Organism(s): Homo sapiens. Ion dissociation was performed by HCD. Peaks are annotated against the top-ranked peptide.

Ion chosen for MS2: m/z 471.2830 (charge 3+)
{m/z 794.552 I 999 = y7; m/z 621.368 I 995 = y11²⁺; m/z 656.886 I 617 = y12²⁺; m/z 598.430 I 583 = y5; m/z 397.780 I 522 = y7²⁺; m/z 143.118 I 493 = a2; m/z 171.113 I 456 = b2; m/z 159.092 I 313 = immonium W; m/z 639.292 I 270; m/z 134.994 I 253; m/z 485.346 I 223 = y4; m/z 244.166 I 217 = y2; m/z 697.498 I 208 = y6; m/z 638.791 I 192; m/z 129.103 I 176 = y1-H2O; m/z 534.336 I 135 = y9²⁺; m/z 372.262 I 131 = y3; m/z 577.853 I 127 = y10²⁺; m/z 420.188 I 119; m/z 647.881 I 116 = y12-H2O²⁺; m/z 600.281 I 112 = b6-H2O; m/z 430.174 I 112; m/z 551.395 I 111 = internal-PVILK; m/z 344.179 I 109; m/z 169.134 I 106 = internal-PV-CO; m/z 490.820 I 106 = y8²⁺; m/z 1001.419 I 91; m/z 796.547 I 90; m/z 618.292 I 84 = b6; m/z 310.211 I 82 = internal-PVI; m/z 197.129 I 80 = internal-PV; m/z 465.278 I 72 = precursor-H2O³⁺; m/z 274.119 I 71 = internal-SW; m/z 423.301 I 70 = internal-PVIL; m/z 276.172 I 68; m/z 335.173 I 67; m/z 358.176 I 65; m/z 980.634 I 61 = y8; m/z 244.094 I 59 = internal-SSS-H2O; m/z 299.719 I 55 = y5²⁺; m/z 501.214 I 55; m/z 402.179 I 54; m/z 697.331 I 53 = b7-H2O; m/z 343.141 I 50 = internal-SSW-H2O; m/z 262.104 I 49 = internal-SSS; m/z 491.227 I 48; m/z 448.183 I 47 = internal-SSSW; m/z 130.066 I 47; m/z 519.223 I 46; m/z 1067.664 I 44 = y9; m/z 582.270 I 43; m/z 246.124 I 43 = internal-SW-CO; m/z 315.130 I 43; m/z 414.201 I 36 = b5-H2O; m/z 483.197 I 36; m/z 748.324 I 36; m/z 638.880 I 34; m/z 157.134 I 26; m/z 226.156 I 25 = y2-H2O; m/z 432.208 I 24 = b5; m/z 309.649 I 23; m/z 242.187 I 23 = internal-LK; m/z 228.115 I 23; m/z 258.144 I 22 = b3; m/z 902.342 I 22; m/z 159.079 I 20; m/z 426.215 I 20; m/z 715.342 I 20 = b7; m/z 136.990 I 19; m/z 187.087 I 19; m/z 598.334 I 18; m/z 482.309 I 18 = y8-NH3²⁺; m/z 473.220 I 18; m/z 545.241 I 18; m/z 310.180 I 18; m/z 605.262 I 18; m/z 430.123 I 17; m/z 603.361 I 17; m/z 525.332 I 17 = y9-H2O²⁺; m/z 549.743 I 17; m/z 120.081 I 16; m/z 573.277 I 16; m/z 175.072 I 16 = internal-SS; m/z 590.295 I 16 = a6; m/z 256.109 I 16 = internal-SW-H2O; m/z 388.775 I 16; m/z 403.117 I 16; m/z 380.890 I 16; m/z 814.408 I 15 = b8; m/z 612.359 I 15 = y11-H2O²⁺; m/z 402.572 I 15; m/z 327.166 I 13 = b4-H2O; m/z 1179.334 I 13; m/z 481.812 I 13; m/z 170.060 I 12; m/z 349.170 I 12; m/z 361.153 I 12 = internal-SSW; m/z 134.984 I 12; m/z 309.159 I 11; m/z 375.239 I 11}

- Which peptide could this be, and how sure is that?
  VASSSWPVILKPK
Certainty: high

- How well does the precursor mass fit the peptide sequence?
  The m/z calculates to 471.2818, so the error is +2.6 ppm.

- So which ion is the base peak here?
  The ion y7 accounts for m/z 794.552: the last 7 residues (PVILKPK), charge 1+.